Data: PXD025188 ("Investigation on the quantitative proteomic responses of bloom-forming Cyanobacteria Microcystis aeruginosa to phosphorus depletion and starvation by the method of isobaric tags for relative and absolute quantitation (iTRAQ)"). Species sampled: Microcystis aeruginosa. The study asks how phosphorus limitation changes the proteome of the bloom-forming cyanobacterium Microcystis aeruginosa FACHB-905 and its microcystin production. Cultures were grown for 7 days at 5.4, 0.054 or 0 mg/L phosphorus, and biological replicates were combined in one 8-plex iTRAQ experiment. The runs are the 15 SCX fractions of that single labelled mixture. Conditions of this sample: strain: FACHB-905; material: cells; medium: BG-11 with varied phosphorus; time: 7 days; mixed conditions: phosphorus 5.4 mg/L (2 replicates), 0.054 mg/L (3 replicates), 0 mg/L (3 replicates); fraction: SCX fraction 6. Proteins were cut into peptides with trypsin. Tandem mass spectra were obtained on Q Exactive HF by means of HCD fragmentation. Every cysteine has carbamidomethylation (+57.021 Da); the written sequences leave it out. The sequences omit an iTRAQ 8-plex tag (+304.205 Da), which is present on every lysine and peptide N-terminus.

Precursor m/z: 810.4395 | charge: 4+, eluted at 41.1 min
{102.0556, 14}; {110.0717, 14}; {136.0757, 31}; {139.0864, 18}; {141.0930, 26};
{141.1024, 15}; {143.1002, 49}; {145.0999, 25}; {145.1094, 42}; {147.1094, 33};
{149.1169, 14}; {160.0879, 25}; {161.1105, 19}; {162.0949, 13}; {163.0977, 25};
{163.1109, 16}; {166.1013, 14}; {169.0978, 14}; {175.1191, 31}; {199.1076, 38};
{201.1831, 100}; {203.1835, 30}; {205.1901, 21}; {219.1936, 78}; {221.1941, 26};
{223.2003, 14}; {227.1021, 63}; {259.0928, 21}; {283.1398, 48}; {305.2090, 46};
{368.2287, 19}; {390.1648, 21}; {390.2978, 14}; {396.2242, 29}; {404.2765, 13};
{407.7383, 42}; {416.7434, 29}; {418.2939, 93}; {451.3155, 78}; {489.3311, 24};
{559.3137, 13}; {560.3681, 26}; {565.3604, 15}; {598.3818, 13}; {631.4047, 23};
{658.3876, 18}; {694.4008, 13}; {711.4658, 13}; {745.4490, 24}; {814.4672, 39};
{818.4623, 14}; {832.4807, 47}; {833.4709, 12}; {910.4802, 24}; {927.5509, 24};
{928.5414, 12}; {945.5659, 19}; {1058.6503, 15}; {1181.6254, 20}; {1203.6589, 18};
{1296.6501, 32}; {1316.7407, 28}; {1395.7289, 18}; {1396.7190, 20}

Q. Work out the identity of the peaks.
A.
- 175.12: y1
- 559.31: y5
- 658.39: y6
- 1181.63: y11
- 1296.65: y12
- 1395.73: y13
- 418.29: b1
- 489.33: b2
- 560.37: b3
- 631.40: b4
- 745.45: b5
- 832.48: b6
- 945.57: b7
- 1058.65: b8
- 814.47: b6-H2O
- 927.55: b7-H2O
- 928.54: b7-NH3
- 390.30: a1
- 390.16: internal PEY
- 102.06: imm(E)
- 110.07: imm(H)
- 136.08: imm(Y)

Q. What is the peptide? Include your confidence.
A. {"IAAANSILPEYPADIVDGSEHIVALAER": "highly likely"}

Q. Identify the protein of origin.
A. DNA-binding ferritin-like protein (MAE_62840, B0JLA7), residues 97 to 124.